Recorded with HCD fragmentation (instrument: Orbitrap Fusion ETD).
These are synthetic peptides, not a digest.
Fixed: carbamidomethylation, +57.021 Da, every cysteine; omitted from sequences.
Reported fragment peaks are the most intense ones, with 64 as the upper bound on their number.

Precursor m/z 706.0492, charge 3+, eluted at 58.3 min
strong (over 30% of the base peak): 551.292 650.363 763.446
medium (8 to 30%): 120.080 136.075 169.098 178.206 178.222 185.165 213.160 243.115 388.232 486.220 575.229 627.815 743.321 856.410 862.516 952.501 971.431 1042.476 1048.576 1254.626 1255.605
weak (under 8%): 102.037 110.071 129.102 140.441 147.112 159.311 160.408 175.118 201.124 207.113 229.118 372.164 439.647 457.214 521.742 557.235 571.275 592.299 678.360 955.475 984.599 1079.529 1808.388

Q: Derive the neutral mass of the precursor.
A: It is 2115.126 Da, since (m/z − 1.00728) × 3 gives that value.

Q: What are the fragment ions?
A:
  175.118 y(1) +R
  388.232 y(3) +VN
  551.292 y(4) +Y
  650.363 y(5) +V
  763.446 y(6) +L
  862.516 y(7) +V
  1048.576 y(9) +DA
  952.501 y(17) 2+
  213.160 b(2) +VL
  955.475 b(9)
  1254.626 b(12) +IDA
  185.165 a(2)
  169.098 int PA
  201.124 int ID-CO
  229.118 int ID
  575.229 int PGLM(+15.99)C
  136.075 Y immonium

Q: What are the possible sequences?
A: VLPGLM(+15.99)CPAIDAVLVYVNR
Assignment confidence: highly likely, 95%

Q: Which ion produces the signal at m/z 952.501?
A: That's y(17) 2+ at m/z 952.501, in other words the last 17 residues (PGLMCPAIDAVLVYVNR), charge 2+.

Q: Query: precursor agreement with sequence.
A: The error is +1.8 ppm, given a calculated m/z of 706.0480.